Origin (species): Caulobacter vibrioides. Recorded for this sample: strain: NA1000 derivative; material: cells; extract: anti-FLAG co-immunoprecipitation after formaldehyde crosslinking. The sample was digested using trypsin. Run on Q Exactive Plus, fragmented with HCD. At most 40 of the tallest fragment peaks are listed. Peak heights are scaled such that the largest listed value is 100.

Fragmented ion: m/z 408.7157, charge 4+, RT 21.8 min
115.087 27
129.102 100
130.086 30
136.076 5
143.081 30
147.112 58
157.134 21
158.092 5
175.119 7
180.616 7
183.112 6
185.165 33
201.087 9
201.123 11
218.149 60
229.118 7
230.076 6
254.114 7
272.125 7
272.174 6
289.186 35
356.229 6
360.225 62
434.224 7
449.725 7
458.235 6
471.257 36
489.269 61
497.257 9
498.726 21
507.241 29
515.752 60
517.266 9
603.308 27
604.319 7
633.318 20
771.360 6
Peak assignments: 147.112 = y1, 218.149 = y2, 289.186 = y3, 360.225 = y4, 180.616 = y4^2, 489.269 = y5, 130.086 = b3^3, 458.235 = b8^2, 515.752 = b9^2, 129.102 = y1-H2O, 201.123 = y2-NH3, 471.257 = y5-H2O, 449.725 = b8-NH3^2, 507.241 = b9-NH3^2, 115.087 = AA-CO internal, 143.081 = AA internal, 201.087 = EA internal, 229.118 = DL internal, 230.076 = ND internal, 254.114 = EAA-H2O internal, 272.125 = EAA internal
Possible sequences: {"KMKDLNANDLEAAAK": "high, 99%"}
Modifications: none
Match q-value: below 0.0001
Residues whose order the peaks leave open: K1-K3, D4-N8